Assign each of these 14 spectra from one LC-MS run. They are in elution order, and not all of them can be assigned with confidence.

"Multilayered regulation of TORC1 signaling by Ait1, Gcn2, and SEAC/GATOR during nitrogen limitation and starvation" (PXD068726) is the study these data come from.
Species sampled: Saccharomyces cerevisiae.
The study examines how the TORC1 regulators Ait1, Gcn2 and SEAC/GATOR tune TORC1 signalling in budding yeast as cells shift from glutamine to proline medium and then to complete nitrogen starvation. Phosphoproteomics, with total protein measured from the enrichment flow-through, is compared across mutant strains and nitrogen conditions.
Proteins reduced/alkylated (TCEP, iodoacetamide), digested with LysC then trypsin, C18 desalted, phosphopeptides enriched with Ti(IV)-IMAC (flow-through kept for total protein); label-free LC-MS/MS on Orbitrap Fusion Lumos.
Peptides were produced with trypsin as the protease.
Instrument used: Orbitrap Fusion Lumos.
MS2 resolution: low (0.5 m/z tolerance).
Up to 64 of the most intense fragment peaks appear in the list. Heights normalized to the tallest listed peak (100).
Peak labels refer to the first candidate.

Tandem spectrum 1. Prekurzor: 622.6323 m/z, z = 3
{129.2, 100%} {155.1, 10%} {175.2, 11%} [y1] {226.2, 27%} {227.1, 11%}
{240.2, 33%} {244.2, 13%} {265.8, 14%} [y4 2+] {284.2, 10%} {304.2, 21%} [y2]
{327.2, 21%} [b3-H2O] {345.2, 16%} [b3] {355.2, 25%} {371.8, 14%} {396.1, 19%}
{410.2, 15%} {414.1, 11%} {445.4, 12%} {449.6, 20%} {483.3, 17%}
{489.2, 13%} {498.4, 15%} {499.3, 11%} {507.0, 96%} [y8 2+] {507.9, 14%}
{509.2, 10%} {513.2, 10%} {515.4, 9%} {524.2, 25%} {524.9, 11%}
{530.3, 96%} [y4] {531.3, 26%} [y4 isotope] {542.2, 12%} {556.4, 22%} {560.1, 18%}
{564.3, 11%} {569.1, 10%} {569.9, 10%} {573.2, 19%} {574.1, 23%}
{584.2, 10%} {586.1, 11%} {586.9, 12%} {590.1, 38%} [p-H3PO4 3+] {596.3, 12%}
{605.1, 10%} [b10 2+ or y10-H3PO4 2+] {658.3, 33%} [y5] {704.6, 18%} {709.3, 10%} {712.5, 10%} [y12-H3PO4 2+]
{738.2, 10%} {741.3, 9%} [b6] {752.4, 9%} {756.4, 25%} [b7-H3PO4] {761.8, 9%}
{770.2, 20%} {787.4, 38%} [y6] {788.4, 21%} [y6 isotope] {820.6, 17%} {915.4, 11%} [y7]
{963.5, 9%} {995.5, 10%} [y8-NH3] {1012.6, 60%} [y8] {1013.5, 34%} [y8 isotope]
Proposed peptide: TKDQST(+79.97)LPQEKPEER (tentative, 60%) / TKDQS(+79.97)TLPQEKPEER (speculative, 30%)
The site of the modification is ambiguous.

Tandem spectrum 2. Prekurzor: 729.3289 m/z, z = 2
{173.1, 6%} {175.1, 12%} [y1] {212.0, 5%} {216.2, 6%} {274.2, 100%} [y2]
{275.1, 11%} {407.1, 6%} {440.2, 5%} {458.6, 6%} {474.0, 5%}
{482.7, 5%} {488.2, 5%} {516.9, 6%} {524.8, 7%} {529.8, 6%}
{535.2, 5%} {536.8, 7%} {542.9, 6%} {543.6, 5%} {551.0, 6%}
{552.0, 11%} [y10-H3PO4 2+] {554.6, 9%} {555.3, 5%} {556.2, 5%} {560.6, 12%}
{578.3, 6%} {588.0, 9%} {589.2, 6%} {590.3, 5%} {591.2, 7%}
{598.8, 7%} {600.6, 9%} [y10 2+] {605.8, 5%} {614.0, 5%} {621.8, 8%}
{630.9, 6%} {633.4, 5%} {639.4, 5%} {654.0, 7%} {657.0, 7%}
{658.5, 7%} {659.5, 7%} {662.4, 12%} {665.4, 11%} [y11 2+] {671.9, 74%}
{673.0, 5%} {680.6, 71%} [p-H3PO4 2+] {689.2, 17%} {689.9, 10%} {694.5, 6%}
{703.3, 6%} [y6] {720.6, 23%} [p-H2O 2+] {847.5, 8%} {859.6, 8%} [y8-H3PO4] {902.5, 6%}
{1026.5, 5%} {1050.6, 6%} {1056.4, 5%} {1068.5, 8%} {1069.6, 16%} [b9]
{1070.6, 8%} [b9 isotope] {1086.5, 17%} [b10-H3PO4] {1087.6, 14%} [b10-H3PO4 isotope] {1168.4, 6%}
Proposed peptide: QESRSS(+79.97)LSNDVR (tentative, 55%) / QESRS(+79.97)SLSNDVR (speculative, 25%) / QES(+79.97)RSSLSNDVR (speculative, 10%)
The site of the modification is ambiguous.

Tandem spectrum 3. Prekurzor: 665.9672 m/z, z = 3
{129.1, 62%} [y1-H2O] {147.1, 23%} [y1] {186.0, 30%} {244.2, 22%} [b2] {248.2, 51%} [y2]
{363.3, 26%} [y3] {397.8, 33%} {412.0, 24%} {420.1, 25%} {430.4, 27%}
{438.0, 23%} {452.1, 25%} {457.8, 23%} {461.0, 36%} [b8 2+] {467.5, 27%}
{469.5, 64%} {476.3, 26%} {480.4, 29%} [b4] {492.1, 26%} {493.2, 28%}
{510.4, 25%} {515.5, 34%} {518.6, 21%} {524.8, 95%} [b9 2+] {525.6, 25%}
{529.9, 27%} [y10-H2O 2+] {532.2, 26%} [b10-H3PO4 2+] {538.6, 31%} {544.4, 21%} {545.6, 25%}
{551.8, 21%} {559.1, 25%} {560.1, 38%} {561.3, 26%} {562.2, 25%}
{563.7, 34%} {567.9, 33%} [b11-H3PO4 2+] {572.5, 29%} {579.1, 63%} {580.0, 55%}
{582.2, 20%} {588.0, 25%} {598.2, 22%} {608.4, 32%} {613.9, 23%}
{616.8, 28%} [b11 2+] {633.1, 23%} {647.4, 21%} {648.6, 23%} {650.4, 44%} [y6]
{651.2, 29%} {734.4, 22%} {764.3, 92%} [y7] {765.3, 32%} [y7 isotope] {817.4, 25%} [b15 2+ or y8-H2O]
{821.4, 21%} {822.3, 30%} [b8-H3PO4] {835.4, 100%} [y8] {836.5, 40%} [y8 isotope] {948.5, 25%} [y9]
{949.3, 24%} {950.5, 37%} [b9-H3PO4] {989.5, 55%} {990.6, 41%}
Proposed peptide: DKVHS(+79.97)GSEQLANASEDTK (fair, 70%) / DKVHSGS(+79.97)EQLANASEDTK (speculative, 30%)
The site of the modification is ambiguous.

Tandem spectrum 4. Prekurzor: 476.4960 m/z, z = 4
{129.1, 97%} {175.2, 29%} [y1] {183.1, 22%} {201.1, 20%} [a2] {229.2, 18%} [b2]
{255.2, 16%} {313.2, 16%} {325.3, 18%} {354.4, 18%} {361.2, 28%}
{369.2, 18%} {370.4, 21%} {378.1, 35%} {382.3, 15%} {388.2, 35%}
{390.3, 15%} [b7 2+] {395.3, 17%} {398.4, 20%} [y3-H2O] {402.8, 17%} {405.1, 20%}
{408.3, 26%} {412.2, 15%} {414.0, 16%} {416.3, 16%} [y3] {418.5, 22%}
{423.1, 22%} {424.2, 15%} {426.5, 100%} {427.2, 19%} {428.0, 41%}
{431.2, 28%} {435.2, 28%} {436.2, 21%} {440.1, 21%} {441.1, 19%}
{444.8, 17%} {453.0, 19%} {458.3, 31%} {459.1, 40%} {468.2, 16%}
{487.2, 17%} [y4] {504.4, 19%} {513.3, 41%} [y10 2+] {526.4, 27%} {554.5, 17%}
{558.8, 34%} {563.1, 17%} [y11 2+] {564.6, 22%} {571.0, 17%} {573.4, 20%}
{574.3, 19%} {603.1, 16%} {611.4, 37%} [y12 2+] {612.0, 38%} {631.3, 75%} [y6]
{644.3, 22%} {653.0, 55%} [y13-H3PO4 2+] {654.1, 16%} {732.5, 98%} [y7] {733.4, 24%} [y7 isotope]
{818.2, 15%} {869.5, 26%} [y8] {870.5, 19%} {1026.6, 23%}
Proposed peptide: LDGSKT(+79.97)PVGVHTGSALQR (fair, 80%) / LDGS(+79.97)KTPVGVHTGSALQR (speculative, 20%)
The site of the modification is ambiguous.

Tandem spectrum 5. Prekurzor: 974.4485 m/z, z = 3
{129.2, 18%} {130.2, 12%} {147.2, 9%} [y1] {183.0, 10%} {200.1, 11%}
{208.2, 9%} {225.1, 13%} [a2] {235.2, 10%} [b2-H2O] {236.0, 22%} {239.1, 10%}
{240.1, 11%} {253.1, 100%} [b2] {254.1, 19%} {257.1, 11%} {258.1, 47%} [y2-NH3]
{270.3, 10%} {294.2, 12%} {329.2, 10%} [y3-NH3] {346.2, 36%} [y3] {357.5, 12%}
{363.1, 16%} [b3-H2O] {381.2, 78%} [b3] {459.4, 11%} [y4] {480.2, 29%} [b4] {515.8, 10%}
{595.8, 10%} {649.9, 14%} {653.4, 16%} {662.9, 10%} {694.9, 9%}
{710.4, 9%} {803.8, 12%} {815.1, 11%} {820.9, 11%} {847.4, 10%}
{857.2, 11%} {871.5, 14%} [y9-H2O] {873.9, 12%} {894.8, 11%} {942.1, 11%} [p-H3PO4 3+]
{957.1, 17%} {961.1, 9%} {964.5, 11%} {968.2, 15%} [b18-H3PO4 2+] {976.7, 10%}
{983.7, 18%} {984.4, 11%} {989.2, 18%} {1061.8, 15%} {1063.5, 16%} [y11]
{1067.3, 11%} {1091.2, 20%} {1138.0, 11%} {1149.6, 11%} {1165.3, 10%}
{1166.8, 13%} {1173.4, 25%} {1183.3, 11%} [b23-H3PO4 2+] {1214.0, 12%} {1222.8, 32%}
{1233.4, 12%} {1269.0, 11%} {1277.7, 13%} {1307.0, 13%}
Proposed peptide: DHQVGDLESQQRS(+79.97)PNSSSGGTTNIAQK (tentative, 55%) / DHQVGDLESQQRSPNS(+79.97)SSGGTTNIAQK (speculative, 15%) / DHQVGDLES(+79.97)QQRSPNSSSGGTTNIAQK (speculative, 10%) / DHQVGDLESQQRSPNSSSGGT(+79.97)TNIAQK (speculative, 5%)
The site of the modification is ambiguous.

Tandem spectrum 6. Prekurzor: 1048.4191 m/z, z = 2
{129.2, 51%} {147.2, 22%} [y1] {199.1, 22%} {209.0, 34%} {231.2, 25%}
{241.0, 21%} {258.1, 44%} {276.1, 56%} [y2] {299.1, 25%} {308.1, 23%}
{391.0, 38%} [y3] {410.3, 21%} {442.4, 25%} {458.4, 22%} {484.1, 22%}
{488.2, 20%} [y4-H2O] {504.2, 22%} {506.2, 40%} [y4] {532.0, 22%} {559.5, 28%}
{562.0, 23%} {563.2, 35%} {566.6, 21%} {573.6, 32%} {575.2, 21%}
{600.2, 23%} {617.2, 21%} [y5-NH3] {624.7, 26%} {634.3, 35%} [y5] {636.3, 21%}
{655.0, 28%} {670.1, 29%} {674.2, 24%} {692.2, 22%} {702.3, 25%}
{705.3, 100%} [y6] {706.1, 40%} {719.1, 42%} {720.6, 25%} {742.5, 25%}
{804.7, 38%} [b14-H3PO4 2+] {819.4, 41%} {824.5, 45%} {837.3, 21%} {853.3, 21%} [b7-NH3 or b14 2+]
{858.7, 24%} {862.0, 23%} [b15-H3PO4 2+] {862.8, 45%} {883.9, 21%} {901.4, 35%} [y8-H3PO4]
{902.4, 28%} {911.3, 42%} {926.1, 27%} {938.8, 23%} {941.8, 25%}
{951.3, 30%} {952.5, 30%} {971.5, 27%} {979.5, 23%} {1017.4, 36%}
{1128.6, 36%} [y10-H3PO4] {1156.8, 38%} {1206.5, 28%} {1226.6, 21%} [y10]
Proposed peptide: KDT(+79.97)DSENNIT(+79.97)IAQDDEK (tentative, 50%) / KDTDS(+79.97)ENNIT(+79.97)IAQDDEK (speculative, 30%) / KDT(+79.97)DS(+79.97)ENNITIAQDDEK (speculative, 15%)
The site of the modification is ambiguous.

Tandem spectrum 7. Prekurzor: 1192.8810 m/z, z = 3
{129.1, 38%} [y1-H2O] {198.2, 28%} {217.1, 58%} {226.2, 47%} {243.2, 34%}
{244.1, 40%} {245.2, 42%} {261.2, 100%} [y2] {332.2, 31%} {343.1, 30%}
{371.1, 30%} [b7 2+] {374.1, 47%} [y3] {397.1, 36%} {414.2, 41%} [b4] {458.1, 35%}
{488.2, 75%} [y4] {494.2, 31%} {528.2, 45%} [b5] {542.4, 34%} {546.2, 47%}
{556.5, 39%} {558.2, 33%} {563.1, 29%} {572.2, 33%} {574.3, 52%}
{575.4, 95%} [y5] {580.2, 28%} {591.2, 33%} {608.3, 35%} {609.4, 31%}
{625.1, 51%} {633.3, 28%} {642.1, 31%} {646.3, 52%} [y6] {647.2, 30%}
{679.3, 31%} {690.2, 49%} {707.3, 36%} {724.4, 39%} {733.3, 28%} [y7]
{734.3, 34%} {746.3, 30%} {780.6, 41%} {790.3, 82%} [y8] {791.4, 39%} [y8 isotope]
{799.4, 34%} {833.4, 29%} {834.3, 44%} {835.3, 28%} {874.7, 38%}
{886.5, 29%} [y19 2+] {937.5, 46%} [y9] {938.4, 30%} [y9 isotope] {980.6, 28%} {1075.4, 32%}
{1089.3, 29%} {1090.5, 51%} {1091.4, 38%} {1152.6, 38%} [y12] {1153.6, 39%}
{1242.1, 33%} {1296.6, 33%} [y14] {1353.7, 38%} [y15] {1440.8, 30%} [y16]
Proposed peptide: ANNNNNVGSSAFGTTNNQSPFSGGSGGTFGSASNLNK (good, 90%)

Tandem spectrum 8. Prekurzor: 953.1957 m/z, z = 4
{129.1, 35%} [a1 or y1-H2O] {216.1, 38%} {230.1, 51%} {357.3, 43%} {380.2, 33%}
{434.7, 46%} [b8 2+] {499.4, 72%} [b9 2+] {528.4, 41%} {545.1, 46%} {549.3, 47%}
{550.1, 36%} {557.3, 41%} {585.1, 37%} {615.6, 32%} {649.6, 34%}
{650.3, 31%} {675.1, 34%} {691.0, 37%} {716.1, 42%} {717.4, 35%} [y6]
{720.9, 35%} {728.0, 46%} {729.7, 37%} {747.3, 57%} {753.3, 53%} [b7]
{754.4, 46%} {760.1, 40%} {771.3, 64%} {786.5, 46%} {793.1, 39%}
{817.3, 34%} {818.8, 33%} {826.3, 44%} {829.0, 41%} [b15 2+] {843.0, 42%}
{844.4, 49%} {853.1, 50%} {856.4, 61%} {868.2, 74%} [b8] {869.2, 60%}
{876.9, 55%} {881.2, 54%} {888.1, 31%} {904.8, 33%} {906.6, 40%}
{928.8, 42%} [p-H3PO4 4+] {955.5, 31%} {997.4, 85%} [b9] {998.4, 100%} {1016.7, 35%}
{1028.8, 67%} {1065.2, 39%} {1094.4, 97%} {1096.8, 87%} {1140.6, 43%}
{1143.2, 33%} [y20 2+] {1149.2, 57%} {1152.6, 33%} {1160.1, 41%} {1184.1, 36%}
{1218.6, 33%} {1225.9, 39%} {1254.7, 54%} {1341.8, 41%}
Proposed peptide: RADQGPQDEVEATQMNDLTSAIS(+79.97)PSSRQAQELEK (tentative, 45%) / RADQGPQDEVEATQMNDLTSAISPS(+79.97)SRQAQELEK (speculative, 25%) / RADQGPQDEVEATQMNDLTSAISPSS(+79.97)RQAQELEK (speculative, 20%)
The site of the modification is ambiguous.

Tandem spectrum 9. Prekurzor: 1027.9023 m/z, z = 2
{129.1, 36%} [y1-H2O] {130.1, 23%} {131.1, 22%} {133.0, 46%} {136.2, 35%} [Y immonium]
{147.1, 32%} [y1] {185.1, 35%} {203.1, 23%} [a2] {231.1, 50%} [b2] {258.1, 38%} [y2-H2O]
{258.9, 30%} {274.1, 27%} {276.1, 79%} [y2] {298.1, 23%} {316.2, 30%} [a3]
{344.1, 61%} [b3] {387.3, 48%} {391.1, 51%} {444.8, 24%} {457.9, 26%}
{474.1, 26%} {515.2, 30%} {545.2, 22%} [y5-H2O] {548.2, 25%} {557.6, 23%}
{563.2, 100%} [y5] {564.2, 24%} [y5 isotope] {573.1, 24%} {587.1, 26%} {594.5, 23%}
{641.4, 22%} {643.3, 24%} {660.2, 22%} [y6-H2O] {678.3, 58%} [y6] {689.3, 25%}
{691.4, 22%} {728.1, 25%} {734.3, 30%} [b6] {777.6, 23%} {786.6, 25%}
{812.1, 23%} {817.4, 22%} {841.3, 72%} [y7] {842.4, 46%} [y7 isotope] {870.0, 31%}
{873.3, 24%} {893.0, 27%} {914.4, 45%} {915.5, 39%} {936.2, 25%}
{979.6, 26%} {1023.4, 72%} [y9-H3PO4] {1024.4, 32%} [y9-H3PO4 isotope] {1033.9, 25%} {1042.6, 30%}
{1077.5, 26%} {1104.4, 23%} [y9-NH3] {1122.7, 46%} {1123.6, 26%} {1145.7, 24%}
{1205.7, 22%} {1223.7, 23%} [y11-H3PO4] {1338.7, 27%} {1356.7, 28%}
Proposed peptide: DDLC(+57.02)DDTVS(+79.97)IYDGTEEK (good, 85%) / DDLC(+57.02)DDT(+79.97)VSIYDGTEEK (speculative, 15%)
The site of the modification is ambiguous.

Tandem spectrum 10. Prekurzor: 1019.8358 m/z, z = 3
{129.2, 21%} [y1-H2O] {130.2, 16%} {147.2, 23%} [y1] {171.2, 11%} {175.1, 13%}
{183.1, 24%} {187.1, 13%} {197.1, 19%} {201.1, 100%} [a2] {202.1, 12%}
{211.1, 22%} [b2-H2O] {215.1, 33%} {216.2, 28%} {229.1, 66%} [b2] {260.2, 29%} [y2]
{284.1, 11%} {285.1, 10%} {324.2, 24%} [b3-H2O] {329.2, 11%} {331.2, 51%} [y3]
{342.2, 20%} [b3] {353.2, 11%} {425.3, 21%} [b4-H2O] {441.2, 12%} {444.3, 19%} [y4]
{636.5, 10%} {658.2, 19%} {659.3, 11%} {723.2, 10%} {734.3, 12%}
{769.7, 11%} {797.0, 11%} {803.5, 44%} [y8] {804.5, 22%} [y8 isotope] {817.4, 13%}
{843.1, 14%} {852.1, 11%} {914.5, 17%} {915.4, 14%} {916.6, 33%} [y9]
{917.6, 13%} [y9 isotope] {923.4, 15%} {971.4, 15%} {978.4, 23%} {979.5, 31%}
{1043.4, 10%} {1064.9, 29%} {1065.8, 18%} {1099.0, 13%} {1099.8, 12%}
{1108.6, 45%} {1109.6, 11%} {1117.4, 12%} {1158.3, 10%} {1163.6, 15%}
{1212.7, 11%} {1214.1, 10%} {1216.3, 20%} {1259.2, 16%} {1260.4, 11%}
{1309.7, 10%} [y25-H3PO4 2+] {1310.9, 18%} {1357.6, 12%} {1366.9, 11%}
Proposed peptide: EVLTSSQSGDNLRTDEES(+79.97)IIGSSQIALK (speculative, 30%) / EVLTSSQSGDNLRT(+79.97)DEESIIGSSQIALK (speculative, 30%) / EVLTSS(+79.97)QSGDNLRTDEESIIGSSQIALK (speculative, 10%) / EVLTSSQS(+79.97)GDNLRTDEESIIGSSQIALK (speculative, 10%)
The site of the modification is ambiguous.

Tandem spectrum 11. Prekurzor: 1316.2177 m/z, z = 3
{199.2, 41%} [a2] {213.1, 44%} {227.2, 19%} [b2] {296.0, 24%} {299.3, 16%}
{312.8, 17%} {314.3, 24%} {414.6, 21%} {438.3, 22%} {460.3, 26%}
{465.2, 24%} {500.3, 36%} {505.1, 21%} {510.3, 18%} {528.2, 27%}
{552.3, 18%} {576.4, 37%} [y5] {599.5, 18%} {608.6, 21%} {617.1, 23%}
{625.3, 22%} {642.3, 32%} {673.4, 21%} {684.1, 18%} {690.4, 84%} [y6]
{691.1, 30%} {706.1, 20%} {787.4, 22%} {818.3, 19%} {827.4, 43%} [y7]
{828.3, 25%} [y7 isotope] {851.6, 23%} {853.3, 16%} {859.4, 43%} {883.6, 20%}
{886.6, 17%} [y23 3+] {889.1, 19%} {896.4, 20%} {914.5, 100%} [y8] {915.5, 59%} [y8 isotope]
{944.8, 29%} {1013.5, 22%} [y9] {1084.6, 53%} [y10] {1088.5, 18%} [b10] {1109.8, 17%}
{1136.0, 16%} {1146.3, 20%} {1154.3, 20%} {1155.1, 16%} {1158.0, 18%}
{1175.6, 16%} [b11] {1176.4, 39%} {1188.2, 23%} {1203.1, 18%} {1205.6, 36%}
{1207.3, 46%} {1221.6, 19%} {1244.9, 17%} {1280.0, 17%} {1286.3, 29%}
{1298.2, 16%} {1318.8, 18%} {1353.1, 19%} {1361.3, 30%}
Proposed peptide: LLPDTTLNYGSDEES(+79.97)DNGEFNGY(+79.97)GNAVSHNVNTSR (speculative, 35%) / LLPDTTLNYGS(+79.97)DEES(+79.97)DNGEFNGYGNAVSHNVNTSR (speculative, 15%) / LLPDTT(+79.97)LNYGSDEES(+79.97)DNGEFNGYGNAVSHNVNTSR (speculative, 10%) / LLPDT(+79.97)TLNYGSDEES(+79.97)DNGEFNGYGNAVSHNVNTSR (speculative, 5%)
The site of the modification is ambiguous.

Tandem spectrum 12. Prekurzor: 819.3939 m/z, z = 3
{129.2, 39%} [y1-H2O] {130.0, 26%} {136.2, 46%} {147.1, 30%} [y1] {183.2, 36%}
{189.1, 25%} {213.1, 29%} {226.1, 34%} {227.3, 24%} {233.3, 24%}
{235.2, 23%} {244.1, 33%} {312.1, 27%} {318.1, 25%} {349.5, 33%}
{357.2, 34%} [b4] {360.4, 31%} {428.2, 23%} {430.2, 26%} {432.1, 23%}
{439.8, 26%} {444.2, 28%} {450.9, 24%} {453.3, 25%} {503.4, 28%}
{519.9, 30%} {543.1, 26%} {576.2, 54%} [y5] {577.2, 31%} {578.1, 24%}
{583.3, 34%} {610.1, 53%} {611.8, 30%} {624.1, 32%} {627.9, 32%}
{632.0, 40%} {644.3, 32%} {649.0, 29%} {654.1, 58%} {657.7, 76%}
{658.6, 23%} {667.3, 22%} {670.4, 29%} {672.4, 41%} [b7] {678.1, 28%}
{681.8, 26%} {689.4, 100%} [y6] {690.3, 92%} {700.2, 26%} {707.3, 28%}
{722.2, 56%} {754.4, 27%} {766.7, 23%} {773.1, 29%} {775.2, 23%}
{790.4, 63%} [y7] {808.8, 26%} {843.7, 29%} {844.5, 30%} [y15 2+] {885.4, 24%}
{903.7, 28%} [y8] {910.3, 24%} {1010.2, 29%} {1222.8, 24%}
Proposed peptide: TPSADSLPLSNSS(+79.97)TDLTISDNIK (speculative, 25%) / TPSADSLPLSNS(+79.97)STDLTISDNIK (speculative, 20%) / TPSADSLPLSNSST(+79.97)DLTISDNIK (speculative, 20%) / TPSADSLPLS(+79.97)NSSTDLTISDNIK (speculative, 15%)
The site of the modification is ambiguous.

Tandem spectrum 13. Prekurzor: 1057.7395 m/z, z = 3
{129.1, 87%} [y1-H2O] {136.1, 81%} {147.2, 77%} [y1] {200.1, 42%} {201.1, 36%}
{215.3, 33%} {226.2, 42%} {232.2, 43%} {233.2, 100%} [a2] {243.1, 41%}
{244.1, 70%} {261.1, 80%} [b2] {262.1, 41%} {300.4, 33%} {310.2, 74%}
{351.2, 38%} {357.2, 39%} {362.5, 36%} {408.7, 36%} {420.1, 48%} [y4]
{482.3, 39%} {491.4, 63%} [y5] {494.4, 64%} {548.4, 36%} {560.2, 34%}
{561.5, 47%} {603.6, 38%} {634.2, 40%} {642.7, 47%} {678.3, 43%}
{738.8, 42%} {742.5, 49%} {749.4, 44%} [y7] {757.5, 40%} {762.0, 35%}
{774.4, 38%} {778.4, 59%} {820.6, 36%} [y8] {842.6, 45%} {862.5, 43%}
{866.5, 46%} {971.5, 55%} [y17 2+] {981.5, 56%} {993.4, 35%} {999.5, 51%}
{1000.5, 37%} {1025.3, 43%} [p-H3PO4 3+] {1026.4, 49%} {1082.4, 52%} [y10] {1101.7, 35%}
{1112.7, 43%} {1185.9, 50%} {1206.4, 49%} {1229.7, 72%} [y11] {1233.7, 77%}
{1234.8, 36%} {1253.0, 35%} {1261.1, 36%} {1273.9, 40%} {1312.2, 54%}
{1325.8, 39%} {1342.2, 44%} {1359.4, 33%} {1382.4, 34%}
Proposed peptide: FIEAT(+79.97)KESDEDS(+79.97)DADEFFDAEEAASDK (tentative, 45%) / FIEATKES(+79.97)DEDS(+79.97)DADEFFDAEEAASDK (speculative, 35%) / FIEAT(+79.97)KES(+79.97)DEDSDADEFFDAEEAASDK (speculative, 20%)
The site of the modification is ambiguous.

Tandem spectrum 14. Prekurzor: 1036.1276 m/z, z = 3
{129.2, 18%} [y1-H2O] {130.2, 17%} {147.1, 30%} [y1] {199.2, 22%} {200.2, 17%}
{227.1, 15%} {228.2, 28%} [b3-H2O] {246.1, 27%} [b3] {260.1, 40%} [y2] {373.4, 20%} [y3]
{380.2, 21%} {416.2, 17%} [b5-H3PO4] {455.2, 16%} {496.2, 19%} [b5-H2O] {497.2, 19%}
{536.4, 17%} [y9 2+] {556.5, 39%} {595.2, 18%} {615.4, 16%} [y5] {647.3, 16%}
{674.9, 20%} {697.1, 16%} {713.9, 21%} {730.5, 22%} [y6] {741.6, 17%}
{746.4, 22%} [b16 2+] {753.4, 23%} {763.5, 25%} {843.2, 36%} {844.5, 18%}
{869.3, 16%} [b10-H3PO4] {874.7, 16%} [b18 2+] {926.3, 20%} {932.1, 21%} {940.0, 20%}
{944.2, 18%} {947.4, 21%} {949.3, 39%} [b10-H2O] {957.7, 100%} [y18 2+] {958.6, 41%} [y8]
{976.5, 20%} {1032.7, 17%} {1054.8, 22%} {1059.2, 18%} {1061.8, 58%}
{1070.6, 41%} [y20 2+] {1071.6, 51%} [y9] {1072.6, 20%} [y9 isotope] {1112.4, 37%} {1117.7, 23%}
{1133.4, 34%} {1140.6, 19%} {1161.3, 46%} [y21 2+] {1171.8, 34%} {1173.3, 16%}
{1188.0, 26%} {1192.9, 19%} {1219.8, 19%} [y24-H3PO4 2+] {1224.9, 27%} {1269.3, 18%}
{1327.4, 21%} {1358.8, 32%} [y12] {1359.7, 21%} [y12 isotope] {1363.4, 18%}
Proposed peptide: SGTS(+79.97)TGSAGT(+79.97)PEPGSGEKGDDIDLDELLLK (speculative, 35%) / SGTST(+79.97)GSAGT(+79.97)PEPGSGEKGDDIDLDELLLK (speculative, 20%) / SGTSTGS(+79.97)AGT(+79.97)PEPGSGEKGDDIDLDELLLK (speculative, 15%) / SGT(+79.97)STGSAGT(+79.97)PEPGSGEKGDDIDLDELLLK (speculative, 10%)
The site of the modification is ambiguous.